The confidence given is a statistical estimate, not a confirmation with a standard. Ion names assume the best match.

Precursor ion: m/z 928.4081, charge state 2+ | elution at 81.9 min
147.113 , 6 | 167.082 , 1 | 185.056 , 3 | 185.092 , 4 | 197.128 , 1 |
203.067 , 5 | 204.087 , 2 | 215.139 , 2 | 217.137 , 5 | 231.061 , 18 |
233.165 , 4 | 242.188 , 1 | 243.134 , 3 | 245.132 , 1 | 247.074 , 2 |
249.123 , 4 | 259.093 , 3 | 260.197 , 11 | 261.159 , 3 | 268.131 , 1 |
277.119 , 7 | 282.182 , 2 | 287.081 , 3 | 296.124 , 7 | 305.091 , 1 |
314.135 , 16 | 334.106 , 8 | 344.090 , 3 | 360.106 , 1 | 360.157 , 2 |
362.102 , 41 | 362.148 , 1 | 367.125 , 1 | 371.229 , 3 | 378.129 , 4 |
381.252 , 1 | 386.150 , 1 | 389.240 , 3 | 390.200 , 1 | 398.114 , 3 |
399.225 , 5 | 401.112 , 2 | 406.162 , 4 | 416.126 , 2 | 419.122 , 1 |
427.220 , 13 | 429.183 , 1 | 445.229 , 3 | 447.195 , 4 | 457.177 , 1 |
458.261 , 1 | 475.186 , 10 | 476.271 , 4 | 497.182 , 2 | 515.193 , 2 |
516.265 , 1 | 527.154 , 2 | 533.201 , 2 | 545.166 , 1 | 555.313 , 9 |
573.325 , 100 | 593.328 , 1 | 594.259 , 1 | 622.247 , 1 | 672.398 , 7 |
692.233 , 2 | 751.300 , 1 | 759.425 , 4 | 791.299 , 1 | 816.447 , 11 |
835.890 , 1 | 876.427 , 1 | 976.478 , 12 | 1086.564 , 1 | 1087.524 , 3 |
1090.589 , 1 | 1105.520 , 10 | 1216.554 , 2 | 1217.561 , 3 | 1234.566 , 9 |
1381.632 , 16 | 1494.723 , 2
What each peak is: 147.113 y1, 167.082 internal-PS-18, 185.092 internal-PS, 197.128 internal-VP, 203.067 a2, 215.139 internal-EL-28, 217.137 internal-MI-28, 231.061 b2, 233.165 internal-IF-28, 242.188 y2-18, 243.134 internal-EL, 245.132 internal-MI, 247.074 internal-DM, 249.123 internal-FE-28, 259.093 internal-EE, 260.197 y2, 261.159 internal-IF, 277.119 internal-FE, 287.081 internal-C(+57.02)GS-18, 296.124 internal-PSE-18, 305.091 internal-C(+57.02)GS, 314.135 internal-PSE, 334.106 a3, 344.090 b3-18, 360.157 internal-DMI, 362.102 b3, 371.229 y3-18, 389.240 y3, 390.200 internal-IFE, 401.112 internal-EEC(+57.02)-18, 406.162 internal-FEE, 419.122 internal-EEC(+57.02), 427.220 internal-PSEL, 447.195 a4, 457.177 b4-18, 458.261 y4-18, 475.186 b4, 476.271 y4, 555.313 y5-18, 573.325 y5, 672.398 y6, 751.300 b6, 759.425 y7, 816.447 y8, 976.478 y9, 1105.520 y10, 1216.554 y11-18, 1217.561 y11-18 isotope, 1234.566 y11, 1381.632 y12, 1494.723 y13
Peptide: DDMIFEEC(+57.02)GSVPSELK
Confidence: very strong
Mods: carbamidomethylation on C8
Theoretical neutral mass: 1854.8016 Da
Matched intensity: 88%
Bond coverage: 14 of 15
Order taken from the database: none

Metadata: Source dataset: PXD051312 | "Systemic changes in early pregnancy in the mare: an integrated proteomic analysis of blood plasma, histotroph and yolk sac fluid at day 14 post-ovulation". Species sampled: Equus caballus. Enzyme used for proteolysis: trypsin. Fragmentation was carried out by HCD.